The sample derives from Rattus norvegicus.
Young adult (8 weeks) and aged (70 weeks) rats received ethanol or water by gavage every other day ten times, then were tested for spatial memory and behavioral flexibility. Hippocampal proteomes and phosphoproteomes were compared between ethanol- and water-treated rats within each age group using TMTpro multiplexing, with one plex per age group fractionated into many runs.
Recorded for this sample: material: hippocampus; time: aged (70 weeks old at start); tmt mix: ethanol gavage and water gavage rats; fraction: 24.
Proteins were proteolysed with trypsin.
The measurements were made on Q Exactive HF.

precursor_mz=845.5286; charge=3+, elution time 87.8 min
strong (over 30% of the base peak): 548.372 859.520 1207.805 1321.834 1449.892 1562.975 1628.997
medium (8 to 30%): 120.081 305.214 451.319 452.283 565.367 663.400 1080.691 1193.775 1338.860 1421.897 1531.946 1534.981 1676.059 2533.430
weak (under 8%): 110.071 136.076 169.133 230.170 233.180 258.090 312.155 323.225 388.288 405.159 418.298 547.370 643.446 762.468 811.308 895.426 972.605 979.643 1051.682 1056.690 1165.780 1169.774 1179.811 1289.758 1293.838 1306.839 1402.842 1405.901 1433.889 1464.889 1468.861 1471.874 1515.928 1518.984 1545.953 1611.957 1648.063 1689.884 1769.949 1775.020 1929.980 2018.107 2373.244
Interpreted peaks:
451.32	y1 +K[+304.2071]
548.37	y2 +P
663.40	y3 +D
762.47	y4 +V
859.52	y5 +P
972.61	y6 +L
418.30	b1 +[+304.2071]-L
979.64	b3 +K[+304.2071]E
1080.69	b4 +T
1193.78	b5 +L
1321.83	b6 +Q
1449.89	b7 +Q
1562.98	b8 +L
1676.06	b9 +L
1545.95	b8-NH3
1165.78	a5
1293.84	a6
1421.90	a7
1534.98	a8
1648.06	a9
312.16	internal-PVD
305.21	tag ion
Interpretation: [+304.2071]-LK[+304.2071]ETLQQLLPVDPK[+304.2071] 99%
Elemental formula: C98[13C]21H203N21[15N]6O31
Share of listed intensity explained: 59%
Order not fixed by the main ion series: K2-E3